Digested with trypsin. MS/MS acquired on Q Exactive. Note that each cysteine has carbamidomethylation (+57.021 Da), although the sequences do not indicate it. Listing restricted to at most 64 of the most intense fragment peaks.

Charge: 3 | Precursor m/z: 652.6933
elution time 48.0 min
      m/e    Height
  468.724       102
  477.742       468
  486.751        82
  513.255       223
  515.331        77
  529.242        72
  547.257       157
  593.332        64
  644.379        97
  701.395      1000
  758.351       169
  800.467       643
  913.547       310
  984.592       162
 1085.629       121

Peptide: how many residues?
Number of residues: 19.

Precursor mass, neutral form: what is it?
First m/z − 1.00728, then × 3: 1955.058 Da.

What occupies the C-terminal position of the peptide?
The residue is arginine (R).

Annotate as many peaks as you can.
515.331 -> y5; 644.379 -> y6 +E; 701.395 -> y7 +G; 800.467 -> y8 +V; 913.547 -> y9 +L; 984.592 -> y10 +A; 1085.629 -> y11 +T; 547.257 -> b5; 758.351 -> b7 +PN; 529.242 -> b5-H2O

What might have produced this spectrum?
M[Oxidation]NTIAPNLTALVGELVGAR
Match confidence: 99%

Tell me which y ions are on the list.
y5, y6, y7, y8, y9, y10 and y11.

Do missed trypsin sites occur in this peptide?
It has none.

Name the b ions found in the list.
b5 and b7.